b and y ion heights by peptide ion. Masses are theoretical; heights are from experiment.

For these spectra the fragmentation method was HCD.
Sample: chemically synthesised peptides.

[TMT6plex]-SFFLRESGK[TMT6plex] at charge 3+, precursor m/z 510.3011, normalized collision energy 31
[217.152,5] y2^2
[260.668,12] y3^2
[317.202,14] b1
[376.276,19] y1
[403.240,6] y5^2
[433.297,67] y2
[440.766,64] b5^2
[459.782,10] y6^2
[464.271,42] b2
[505.287,31] b6^2
[520.329,84] y3
[533.316,7] y7^2
[548.803,5] b7^2
[577.314,8] b8^2
[606.851,22] y8^2
[611.339,100] b3
[649.372,78] y4
[724.423,36] b4

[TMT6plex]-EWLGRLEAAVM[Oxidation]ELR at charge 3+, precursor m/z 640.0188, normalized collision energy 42
[175.119,61] y1
[288.203,100] y2
[359.213,27] b1
[417.246,6] y3
[436.253,18] b5^2
[492.795,2] b6^2
[545.292,19] b2
[557.316,18] b7^2
[564.281,2] y4
[592.835,15] b8^2
[628.353,36] b9^2
[658.376,16] b3
[677.888,23] b10^2
[715.398,6] b4
[751.405,3] b11^2
[805.424,2] y7
[815.927,1] b12^2
[872.469,1] b13^2
[1255.700,2] b9

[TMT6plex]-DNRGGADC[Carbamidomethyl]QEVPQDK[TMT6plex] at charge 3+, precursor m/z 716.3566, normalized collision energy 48
[308.174,5] b3^2
[336.685,2] b4^2
[345.197,33] b1
[358.711,6] y4^2
[365.196,2] b5^2
[376.276,73] y1
[400.714,4] b6^2
[458.228,100] b7^2
[459.240,9] b2
[491.303,30] y2
[538.243,13] b8^2
[602.272,15] b9^2
[615.341,4] b3
[619.361,20] y3
[666.794,13] b10^2
[716.414,39] y4
[800.421,2] b6
[815.482,2] y5
[915.448,12] b7
[1075.479,2] b8
[1203.537,2] b9
[1332.580,3] b10

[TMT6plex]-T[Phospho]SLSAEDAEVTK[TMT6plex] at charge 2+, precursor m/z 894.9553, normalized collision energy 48
[376.276,100] y1
[411.184,18] b1
[477.323,78] y2
[498.216,7] b2
[576.392,29] y3
[611.300,3] b3
[705.434,10] y4
[776.472,17] y5
[891.498,6] y6

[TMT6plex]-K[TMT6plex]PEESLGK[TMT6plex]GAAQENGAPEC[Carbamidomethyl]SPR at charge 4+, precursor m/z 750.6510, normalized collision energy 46
[175.119,40] y1
[272.172,48] y2
[294.218,23] b1^2
[359.204,16] y3
[373.169,13] y6^2
[407.265,25] b3^2
[471.787,31] b4^2
[515.303,26] b5^2
[519.234,67] y4
[519.659,6] b8^3
[538.666,16] b9^3
[562.345,23] b10^3
[571.845,10] b6^2
[586.024,16] b11^3
[587.428,80] b1
[600.355,11] b7^2
[628.710,17] b12^3
[648.277,32] y5
[671.724,12] b13^3
[709.739,13] b14^3
[728.746,8] b15^3
[745.330,100] y6
[778.984,6] b8^2
[807.495,10] b9^2
[813.523,8] b3
[816.367,17] y7
[843.014,14] b10^2
[873.388,30] y8
[878.532,8] b11^2
[942.566,23] b4
[987.431,26] y9
[1007.083,3] b13^2
[1029.598,12] b5
[1092.615,3] b15^2
[1116.474,16] y10
[1142.682,6] b6
[1207.084,4] y21^2
[1244.532,6] y11
[1315.570,9] y12
[1386.607,4] y13
[1443.628,10] y14

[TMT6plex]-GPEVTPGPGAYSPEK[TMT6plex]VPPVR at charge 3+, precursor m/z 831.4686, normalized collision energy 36
[175.119,40] y1
[287.192,29] b1
[371.240,7] y3
[384.244,2] b2
[462.813,16] y6^2
[468.293,70] y4
[513.287,57] b3
[567.361,11] y5
[575.861,28] y8^2
[612.355,67] b4
[619.377,17] y9^2
[700.909,10] y10^2
[713.403,100] b5
[736.427,5] y11^2
[764.938,2] y12^2
[810.456,6] b6
[813.464,26] y13^2
[841.975,11] y14^2
[867.477,29] b7
[890.501,56] y15^2
[924.619,8] y6
[941.025,11] y16^2
[963.522,20] b15^2
[964.530,14] b8
[990.559,5] y17^2
[1013.057,21] b16^2
[1021.552,5] b9
[1053.662,4] y7
[1061.583,2] b17^2
[1092.589,12] b10
[1103.607,5] y19^2
[1150.715,38] y8
[1159.643,12] b19^2
[1237.747,23] y9
[1255.652,5] b11
[1342.684,6] b12
[1400.810,12] y10
[1471.847,4] y11
[1528.869,5] y12
[1568.779,3] b14
[1625.921,8] y13
[1682.943,6] y14
[1779.995,12] y15
[1881.043,1] y16